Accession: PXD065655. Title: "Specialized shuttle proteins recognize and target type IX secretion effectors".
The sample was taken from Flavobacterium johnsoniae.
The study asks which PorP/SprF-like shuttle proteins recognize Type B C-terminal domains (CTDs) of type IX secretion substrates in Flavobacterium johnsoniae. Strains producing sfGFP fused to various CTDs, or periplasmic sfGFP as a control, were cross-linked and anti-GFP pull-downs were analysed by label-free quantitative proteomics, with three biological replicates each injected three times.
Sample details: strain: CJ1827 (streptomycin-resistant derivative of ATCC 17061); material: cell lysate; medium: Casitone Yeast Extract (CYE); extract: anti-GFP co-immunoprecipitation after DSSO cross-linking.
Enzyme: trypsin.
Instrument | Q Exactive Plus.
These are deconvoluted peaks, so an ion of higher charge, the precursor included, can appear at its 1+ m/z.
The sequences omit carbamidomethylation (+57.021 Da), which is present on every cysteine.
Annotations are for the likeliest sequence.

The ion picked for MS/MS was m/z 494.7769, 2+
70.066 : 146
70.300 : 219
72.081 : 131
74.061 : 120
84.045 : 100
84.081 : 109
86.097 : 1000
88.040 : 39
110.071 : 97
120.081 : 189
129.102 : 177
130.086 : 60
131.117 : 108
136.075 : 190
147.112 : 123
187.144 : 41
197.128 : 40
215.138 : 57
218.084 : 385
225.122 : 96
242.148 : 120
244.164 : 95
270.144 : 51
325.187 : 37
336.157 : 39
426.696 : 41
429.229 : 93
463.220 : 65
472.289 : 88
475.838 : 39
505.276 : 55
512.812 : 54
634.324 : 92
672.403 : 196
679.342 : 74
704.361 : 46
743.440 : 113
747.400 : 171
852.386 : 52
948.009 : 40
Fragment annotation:
imm. L/I	86.097
imm. F	120.081
y1-18	129.102
y6	747.400
imm. P	70.066
y1	147.112
b2	242.148
imm. K-17	84.081
imm. E-18	84.045
b2-17	225.122
y2	244.164
y7-18^2	429.229
y1-17	130.086
y4	505.276
Possible sequences: {"IQIEFNPK": "near certain"}
Modifications: none; Elemental formula: C46H73N11O13; Error: +0.3 ppm; Matched intensity: 51%; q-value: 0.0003; Order taken from the database: I1-Q2, I3-E4, F5-N6